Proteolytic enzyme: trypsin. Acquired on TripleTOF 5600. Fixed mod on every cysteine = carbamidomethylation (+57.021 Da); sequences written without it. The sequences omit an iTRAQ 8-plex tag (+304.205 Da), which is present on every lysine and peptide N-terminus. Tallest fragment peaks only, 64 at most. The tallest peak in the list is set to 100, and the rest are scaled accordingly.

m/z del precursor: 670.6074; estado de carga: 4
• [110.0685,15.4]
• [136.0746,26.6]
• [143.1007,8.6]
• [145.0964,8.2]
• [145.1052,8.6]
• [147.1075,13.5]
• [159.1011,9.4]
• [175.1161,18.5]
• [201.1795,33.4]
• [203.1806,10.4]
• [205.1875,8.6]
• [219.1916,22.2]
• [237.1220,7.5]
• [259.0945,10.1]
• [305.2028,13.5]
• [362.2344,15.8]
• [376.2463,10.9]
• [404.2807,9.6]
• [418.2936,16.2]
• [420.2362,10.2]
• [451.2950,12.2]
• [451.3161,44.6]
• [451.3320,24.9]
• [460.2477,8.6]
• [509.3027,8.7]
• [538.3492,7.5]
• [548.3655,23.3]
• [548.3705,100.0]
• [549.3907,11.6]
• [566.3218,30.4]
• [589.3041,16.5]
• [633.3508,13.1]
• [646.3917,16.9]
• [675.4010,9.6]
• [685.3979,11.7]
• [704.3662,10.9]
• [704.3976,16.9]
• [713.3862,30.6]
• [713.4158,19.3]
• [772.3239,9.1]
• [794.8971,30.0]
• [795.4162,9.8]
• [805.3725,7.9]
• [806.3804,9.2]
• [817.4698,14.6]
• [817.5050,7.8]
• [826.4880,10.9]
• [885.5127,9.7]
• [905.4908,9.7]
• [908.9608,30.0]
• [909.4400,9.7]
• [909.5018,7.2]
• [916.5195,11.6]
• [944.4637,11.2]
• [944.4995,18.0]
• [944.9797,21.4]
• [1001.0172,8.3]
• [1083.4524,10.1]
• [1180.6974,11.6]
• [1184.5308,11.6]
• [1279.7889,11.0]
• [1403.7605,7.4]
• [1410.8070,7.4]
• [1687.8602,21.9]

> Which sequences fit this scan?
* AGEAAIVYEHGADVEALMPK 99%

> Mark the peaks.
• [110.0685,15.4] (immonium H)
• [136.0746,26.6] (immonium Y)
• [143.1007,8.6] (unknown)
• [145.0964,8.2] (unknown)
• [145.1052,8.6] (unknown)
• [147.1075,13.5] (unknown)
• [159.1011,9.4] (unknown)
• [175.1161,18.5] (unknown)
• [201.1795,33.4] (unknown)
• [203.1806,10.4] (unknown)
• [205.1875,8.6] (unknown)
• [219.1916,22.2] (unknown)
• [237.1220,7.5] (unknown)
• [259.0945,10.1] (unknown)
• [305.2028,13.5] (unknown)
• [362.2344,15.8] (unknown)
• [376.2463,10.9] (b1)
• [404.2807,9.6] (unknown)
• [418.2936,16.2] (unknown)
• [420.2362,10.2] (unknown)
• [451.2950,12.2] (unknown)
• [451.3161,44.6] (y1)
• [451.3320,24.9] (unknown)
• [460.2477,8.6] (unknown)
• [509.3027,8.7] (unknown)
• [538.3492,7.5] (unknown)
• [548.3655,23.3] (unknown)
• [548.3705,100.0] (y2)
• [549.3907,11.6] (unknown)
• [566.3218,30.4] (unknown)
• [589.3041,16.5] (unknown)
• [633.3508,13.1] (b4)
• [646.3917,16.9] (unknown)
• [675.4010,9.6] (unknown)
• [685.3979,11.7] (unknown)
• [704.3662,10.9] (unknown)
• [704.3976,16.9] (b5)
• [713.3862,30.6] (unknown)
• [713.4158,19.3] (unknown)
• [772.3239,9.1] (unknown)
• [794.8971,30.0] (b13++)
• [795.4162,9.8] (unknown)
• [805.3725,7.9] (unknown)
• [806.3804,9.2] (unknown)
• [817.4698,14.6] (b6)
• [817.5050,7.8] (unknown)
• [826.4880,10.9] (unknown)
• [885.5127,9.7] (unknown)
• [905.4908,9.7] (unknown)
• [908.9608,30.0] (b15++)
• [909.4400,9.7] (unknown)
• [909.5018,7.2] (unknown)
• [916.5195,11.6] (unknown)
• [944.4637,11.2] (b16++)
• [944.4995,18.0] (unknown)
• [944.9797,21.4] (unknown)
• [1001.0172,8.3] (b17++)
• [1083.4524,10.1] (unknown)
• [1180.6974,11.6] (unknown)
• [1184.5308,11.6] (unknown)
• [1279.7889,11.0] (unknown)
• [1403.7605,7.4] (unknown)
• [1410.8070,7.4] (unknown)
• [1687.8602,21.9] (b14)